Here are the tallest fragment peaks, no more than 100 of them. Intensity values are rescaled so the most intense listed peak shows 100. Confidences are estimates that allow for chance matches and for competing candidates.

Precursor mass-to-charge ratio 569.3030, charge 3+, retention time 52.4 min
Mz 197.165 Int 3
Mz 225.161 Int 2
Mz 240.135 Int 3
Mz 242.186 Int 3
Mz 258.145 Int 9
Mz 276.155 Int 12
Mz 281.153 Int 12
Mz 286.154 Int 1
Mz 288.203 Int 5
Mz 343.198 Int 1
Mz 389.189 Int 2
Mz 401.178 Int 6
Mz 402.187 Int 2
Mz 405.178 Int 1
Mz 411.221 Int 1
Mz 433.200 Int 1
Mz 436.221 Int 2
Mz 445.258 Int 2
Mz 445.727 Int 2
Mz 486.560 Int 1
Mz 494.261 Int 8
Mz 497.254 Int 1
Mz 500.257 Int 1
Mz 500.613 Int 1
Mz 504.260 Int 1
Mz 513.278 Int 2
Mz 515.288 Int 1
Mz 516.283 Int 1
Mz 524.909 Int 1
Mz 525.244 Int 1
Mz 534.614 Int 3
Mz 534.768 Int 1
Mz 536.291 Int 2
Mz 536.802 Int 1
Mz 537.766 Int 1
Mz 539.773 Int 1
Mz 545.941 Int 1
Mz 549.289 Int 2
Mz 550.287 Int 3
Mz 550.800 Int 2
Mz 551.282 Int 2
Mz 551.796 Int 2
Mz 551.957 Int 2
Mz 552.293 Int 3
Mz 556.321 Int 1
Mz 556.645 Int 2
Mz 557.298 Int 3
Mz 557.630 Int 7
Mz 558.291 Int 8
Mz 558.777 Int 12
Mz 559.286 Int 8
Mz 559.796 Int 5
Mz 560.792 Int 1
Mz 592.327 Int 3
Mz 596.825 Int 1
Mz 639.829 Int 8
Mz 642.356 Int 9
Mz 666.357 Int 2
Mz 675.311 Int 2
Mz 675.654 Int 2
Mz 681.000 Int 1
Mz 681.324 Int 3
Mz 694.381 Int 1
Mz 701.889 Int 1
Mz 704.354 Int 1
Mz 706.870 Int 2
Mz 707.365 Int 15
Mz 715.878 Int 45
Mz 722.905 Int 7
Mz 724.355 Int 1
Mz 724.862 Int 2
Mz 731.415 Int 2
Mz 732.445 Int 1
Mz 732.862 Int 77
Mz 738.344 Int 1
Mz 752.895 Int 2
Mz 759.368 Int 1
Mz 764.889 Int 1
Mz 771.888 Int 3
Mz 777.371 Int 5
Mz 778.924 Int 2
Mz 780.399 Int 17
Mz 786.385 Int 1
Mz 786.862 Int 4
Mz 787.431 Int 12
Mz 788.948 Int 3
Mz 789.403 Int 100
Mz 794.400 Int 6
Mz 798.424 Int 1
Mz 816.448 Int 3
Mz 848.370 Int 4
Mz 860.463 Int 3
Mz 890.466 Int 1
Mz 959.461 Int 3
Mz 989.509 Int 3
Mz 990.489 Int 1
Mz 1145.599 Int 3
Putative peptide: KIGQ(deam)SLSTLTDREEK
Probability correct: 98%
Modifications: deamidation on Q4; Error: -1.3 ppm; Bonds covered: 11 of 14
Annotation: 276.16 (y2), 281.15 (y4++), 777.37 (y6), 389.19 (y6++), 890.47 (y7), 445.73 (y7++), 539.77 (y9++), 639.83 (y11++), 704.35 (y12++), 732.86 (y13++), 789.40 (y14++), 242.19 (b2), 515.29 (b5), 258.15 (b5++), 816.45 (b8), 1145.60 (b11), 715.88 (b13++), 780.40 (b14++), 759.37 (y6-H2O), 724.36 (y13-NH3++), 225.16 (b2-NH3), 411.22 (b4-NH3), 642.36 (b12-H2O++), 706.87 (b13-H2O++), 707.37 (b13-NH3++), 771.89 (b14-NH3++), 401.18 (internal-DRE), 724.86 (y13-NH3++ 13C)

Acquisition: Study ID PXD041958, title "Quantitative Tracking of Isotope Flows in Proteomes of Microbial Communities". Experimental condition: organism: acid mine drainage microbial community; material: biofilm; time: time point 0; setting: laboratory bioreactor, 40 °C, aerobic. Enzyme: trypsin. Note that the data were acquired on LTQ Orbitrap Velos with CID fragmentation.